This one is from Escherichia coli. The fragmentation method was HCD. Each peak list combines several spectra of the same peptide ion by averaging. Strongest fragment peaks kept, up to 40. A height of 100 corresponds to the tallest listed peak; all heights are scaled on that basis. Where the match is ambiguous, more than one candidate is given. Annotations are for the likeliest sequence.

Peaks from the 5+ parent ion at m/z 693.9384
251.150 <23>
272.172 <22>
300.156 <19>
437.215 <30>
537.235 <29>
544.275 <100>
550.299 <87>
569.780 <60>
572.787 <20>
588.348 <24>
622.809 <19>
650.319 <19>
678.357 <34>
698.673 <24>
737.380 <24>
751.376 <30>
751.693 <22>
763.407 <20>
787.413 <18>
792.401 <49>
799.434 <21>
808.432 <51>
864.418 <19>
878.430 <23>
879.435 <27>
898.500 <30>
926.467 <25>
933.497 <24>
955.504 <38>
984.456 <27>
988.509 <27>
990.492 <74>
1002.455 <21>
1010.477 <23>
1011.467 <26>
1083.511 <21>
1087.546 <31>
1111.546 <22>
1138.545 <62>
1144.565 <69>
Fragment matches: {"b7 2+": 437.215, "y10 2+": 622.809, "y11-NH3 2+": 678.357, "y18 3+": 698.673, "y12 2+": 737.380, "y20 3+": 751.376, "y7-CH4SO": 799.434, "b8-H2O": 984.456, "b8": 1002.455, "y17-NH3 2+": 1010.477, "b9-H2O": 1083.511, "b20 2+": 1111.546}
Possible peptides:
#1 ESWQDKVEVLSAGADDYVTKPFHIEEVM[+15.9949]AR (weak)